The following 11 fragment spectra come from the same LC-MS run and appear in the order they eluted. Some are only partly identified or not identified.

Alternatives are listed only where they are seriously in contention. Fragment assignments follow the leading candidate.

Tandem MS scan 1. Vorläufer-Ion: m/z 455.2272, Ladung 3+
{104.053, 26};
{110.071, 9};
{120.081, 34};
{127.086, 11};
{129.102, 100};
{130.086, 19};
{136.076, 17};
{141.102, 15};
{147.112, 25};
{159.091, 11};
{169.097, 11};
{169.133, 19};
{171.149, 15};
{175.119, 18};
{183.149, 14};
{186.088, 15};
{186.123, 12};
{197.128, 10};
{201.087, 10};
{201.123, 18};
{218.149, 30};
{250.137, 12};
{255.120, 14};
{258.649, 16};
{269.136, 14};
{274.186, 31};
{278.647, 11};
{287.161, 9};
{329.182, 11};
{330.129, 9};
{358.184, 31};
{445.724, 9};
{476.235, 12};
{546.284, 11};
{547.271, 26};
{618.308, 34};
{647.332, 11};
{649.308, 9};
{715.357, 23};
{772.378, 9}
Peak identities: 147.112 -> y1+; 218.149 -> y2+; 476.235 -> y4+; 547.271 -> y5+; 618.308 -> y6+; 715.357 -> y7+; 358.184 -> y7++; 772.378 -> y8+; 649.308 -> b6+; 129.102 -> y1-H2O+; 130.086 -> y1-NH3+; 201.123 -> y2-NH3+; 329.182 -> y3-H2O+; 141.102 -> PA-CO internal; 169.097 -> PA internal; 186.088 -> GQ internal; 186.123 -> KG internal; 201.087 -> AE internal; 330.129 -> AEE internal; 104.053 -> M immonium; 120.081 -> F immonium
Peptide: FKGQMGPAAEEAK
Conf.: 99%
Calculated mass: 1362.6602 Da

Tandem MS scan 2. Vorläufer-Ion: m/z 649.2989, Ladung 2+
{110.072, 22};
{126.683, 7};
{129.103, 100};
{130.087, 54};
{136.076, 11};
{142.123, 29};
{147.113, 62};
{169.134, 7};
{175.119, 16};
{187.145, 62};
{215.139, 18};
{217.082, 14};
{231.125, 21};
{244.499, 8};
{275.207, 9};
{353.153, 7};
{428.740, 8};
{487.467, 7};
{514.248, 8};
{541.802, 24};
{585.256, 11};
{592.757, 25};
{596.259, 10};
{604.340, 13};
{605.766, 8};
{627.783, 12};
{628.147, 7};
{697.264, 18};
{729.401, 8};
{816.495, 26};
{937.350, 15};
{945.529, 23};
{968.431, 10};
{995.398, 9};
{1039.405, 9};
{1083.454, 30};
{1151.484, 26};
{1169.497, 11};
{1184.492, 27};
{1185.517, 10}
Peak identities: 147.113 -> y1+; 275.207 -> y2+; 968.431 -> y7+; 1083.454 -> y8+; 592.757 -> y9++; 215.139 -> b2+; 697.264 -> b6+; 1151.484 -> b9+; 129.103 -> y1-H2O+; 130.087 -> y1-NH3+; 187.145 -> a2+; 217.082 -> TD internal; 136.076 -> Y immonium
Peptide: ITDETDYYKK, carrying a sodium ion in place of a proton (+21.982 Da) at an undetermined site
Conf.: 90%

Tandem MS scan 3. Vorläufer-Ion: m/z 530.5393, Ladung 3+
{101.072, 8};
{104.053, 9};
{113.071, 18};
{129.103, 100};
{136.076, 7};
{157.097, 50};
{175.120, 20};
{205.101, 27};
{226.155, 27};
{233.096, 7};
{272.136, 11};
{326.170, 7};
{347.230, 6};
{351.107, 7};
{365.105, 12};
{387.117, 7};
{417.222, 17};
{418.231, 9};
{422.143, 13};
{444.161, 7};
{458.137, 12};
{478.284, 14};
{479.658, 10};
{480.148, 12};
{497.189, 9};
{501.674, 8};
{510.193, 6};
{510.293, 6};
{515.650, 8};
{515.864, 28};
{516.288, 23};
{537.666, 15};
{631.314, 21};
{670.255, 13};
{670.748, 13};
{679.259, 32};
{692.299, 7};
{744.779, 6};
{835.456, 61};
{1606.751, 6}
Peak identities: 175.120 -> y1+; 417.222 -> y3+; 516.288 -> y4+; 631.314 -> y5+; 679.259 -> y11++; 744.779 -> y12++; 233.096 -> b2+; 272.136 -> y2-NH3+; 670.255 -> y11-H2O++; 670.748 -> y11-NH3++; 205.101 -> a2+; 101.072 -> Q immonium; 104.053 -> M immonium
Peptide: TMMEQNADDVQNR plus a calcium ion in place of two protons (+37.947 Da), site not determined
Conf.: 90%

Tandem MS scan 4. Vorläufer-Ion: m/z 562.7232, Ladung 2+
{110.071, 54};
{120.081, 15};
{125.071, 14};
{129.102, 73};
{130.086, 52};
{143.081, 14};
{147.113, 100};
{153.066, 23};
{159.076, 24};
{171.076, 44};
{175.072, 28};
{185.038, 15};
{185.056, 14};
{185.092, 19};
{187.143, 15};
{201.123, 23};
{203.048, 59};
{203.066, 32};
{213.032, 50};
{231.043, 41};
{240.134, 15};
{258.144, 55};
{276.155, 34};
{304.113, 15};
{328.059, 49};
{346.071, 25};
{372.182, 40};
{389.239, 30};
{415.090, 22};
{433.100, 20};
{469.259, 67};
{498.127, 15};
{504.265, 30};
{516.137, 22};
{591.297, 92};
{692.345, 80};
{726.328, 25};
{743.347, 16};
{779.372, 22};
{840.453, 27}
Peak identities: 147.113 -> y1+; 276.155 -> y2+; 389.239 -> y3+; 504.265 -> y4+; 591.297 -> y5+; 692.345 -> y6+; 779.372 -> y7+; 231.043 -> b2+; 346.071 -> b3+; 433.100 -> b4+; 129.102 -> y1-H2O+; 130.086 -> y1-NH3+; 258.144 -> y2-H2O+; 213.032 -> b2-H2O+; 328.059 -> b3-H2O+; 415.090 -> b4-H2O+; 516.137 -> b5-H2O+; 203.048 -> a2+; 175.072 -> SD-CO internal; 185.056 -> SD-H2O internal; 203.066 -> SD internal; 304.113 -> DST internal
Peptide: C(pyrocam)SDSTSDLEK
Conf.: 75%

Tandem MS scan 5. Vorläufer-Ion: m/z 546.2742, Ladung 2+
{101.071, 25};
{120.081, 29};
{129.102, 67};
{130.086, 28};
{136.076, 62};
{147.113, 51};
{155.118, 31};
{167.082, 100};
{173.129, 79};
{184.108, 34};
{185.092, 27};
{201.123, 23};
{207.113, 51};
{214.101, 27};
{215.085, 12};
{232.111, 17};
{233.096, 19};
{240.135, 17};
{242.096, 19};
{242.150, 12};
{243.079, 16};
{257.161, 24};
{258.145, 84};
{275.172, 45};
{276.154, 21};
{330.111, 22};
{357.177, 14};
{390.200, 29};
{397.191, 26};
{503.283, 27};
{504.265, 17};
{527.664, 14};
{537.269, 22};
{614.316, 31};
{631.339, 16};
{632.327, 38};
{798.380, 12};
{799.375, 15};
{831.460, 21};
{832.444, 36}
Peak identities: 147.113 -> y1+; 275.172 -> y2+; 390.200 -> y3+; 503.283 -> y4+; 632.327 -> y5+; 832.444 -> y7+; 129.102 -> y1-H2O+; 130.086 -> y1-NH3+; 257.161 -> y2-H2O+; 258.145 -> y2-NH3+; 614.316 -> y5-H2O+; 242.096 -> b2-H2O+; 243.079 -> b2-NH3+; 330.111 -> b3-NH3+; 799.375 -> b7-H2O+; 101.071 -> a1+; 232.111 -> a2+; 537.269 -> parent-H2O++; 173.129 -> SI-CO internal; 201.123 -> SI internal; 357.177 -> LDQ internal
Peptide: QMSIQ(deam)LDQK
Conf.: 90%
Calculated mass: 1090.5329 Da

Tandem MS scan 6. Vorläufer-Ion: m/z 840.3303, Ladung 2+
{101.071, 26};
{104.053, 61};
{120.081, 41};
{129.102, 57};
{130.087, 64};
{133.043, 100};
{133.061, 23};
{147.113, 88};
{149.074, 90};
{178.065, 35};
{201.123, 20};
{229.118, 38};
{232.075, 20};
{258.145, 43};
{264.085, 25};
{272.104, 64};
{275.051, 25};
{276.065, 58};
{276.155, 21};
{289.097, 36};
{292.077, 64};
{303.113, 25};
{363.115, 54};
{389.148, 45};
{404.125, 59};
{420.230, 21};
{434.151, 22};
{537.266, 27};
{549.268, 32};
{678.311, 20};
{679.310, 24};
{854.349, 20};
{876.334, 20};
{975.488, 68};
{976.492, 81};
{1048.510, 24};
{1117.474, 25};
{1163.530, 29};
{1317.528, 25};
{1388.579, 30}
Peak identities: 147.113 -> y1+; 276.155 -> y2+; 537.266 -> y4+; 876.334 -> y7+; 1117.474 -> y10+; 1388.579 -> y13+; 292.077 -> b2+; 363.115 -> b3+; 434.151 -> b4+; 129.102 -> y1-H2O+; 130.087 -> y1-NH3+; 258.145 -> y2-H2O+; 264.085 -> a2+; 303.113 -> C(cam)AA internal; 104.053 -> M immonium; 120.081 -> F immonium; 133.043 -> C(cam) immonium
Peptide: MC(cam)AAEAAVSDDNFEK with a sodium ion in place of a proton (+21.982 Da); the site is not settled
Conf.: 90%

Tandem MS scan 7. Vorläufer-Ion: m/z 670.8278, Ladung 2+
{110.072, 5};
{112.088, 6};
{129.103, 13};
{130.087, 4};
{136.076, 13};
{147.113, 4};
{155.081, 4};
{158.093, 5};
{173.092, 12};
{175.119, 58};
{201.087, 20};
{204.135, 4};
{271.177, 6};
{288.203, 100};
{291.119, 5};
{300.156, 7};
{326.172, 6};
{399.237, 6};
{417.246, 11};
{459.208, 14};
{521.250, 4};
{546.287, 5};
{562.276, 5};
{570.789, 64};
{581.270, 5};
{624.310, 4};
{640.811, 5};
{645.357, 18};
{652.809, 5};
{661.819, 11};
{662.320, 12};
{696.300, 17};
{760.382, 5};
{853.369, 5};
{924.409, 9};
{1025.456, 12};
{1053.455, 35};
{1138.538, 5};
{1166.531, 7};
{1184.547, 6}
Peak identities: nothing assigned
Peptide: not identified

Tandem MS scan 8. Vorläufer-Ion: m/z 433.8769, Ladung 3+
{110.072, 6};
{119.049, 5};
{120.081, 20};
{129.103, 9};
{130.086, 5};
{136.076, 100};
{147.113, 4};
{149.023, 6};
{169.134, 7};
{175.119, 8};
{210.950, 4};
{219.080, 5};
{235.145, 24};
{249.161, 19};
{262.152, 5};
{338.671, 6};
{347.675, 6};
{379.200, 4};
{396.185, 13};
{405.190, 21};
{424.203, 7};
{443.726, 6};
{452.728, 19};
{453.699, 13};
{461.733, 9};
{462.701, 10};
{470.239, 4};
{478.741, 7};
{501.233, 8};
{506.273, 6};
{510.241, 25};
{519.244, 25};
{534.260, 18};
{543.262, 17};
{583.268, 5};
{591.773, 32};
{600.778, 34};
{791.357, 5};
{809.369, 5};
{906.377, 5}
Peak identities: nothing assigned
Peptide: unknown

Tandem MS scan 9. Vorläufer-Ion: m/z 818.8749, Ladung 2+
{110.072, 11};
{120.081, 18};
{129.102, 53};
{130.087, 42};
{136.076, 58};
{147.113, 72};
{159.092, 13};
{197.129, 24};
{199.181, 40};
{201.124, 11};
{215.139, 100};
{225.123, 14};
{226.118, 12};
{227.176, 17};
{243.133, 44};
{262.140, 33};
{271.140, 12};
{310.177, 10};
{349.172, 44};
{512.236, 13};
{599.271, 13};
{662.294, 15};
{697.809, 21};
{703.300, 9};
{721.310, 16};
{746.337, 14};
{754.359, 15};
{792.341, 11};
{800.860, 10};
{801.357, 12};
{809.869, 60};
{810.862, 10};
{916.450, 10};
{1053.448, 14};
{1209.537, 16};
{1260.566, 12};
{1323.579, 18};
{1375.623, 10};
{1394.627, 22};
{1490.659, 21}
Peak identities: 147.113 -> y1+; 262.140 -> y2+; 349.172 -> y3+; 512.236 -> y4+; 599.271 -> y5+; 746.337 -> y6+; 916.450 -> y8+; 1053.448 -> y9+; 1209.537 -> y11+; 1323.579 -> y12+; 662.294 -> y12++; 1394.627 -> y13+; 697.809 -> y13++; 754.359 -> y14++; 243.133 -> b2+; 721.310 -> b7+; 792.341 -> b8+; 1375.623 -> b13+; 1490.659 -> b14+; 129.102 -> y1-H2O+; 130.087 -> y1-NH3+; 225.123 -> b2-H2O+; 703.300 -> b7-H2O+; 215.139 -> a2+; 809.869 -> parent-H2O++; 271.140 -> NGV internal; 120.081 -> F immonium; 136.076 -> Y immonium
Peptide: ELANGVDAVFSYSDK with a sodium ion in place of a proton (+21.982 Da); the site is not settled
Conf.: 90%

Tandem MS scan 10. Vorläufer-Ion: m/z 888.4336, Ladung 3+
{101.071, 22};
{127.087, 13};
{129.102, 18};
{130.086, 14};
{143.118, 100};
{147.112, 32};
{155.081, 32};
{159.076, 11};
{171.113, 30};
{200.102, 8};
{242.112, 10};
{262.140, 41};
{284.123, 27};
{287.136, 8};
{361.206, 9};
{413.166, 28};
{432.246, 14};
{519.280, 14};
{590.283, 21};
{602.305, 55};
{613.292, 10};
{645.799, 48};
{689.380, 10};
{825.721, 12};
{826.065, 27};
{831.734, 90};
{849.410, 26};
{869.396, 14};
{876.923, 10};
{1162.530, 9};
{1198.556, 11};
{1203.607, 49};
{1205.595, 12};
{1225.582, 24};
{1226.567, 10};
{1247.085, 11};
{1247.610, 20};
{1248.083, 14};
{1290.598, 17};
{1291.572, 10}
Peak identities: 147.112 -> y1+; 262.140 -> y2+; 361.206 -> y3+; 432.246 -> y4+; 519.280 -> y5+; 689.380 -> y7+; 849.410 -> y8+; 1203.607 -> y12+; 602.305 -> y12++; 1198.556 -> y23++; 1247.085 -> y24++; 831.734 -> y24+++; 171.113 -> b2+; 129.102 -> y1-H2O+; 130.086 -> y1-NH3+; 143.118 -> a2+; 127.087 -> PG-CO internal; 155.081 -> PG internal; 159.076 -> SA internal; 200.102 -> AQ internal; 242.112 -> PGS internal; 284.123 -> PGE internal; 287.136 -> SAQ internal; 101.071 -> Q immonium
Peptide: AVPGEENTLQLSAQPGSLC(cam)GLSAVDK + a sodium ion in place of a proton (+21.982 Da) (site open)
Conf.: 40%

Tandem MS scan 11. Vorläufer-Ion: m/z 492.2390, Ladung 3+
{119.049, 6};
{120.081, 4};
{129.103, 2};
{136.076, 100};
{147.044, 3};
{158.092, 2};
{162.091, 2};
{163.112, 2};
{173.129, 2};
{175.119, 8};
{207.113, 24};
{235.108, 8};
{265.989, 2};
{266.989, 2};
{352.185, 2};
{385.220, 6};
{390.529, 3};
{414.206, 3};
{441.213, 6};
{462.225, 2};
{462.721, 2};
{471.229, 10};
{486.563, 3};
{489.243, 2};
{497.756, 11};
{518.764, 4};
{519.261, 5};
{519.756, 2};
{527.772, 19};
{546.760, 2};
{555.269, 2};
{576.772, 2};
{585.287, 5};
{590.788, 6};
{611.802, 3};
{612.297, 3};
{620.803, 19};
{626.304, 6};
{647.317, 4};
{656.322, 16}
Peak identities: nothing assigned
Peptide: unassigned

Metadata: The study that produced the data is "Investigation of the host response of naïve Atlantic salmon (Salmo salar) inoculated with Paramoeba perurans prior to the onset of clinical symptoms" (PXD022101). The origin of the sample is Salmo salar. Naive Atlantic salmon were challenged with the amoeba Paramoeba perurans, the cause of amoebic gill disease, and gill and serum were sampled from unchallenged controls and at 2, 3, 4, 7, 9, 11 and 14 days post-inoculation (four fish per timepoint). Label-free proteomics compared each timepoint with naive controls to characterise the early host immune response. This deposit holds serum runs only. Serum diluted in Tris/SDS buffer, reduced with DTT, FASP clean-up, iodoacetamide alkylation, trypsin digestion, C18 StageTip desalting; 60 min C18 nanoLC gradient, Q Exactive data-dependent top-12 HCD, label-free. Experimental condition: material: blood serum. The digesting enzyme was trypsin. Recorded with HCD fragmentation (instrument: Q Exactive).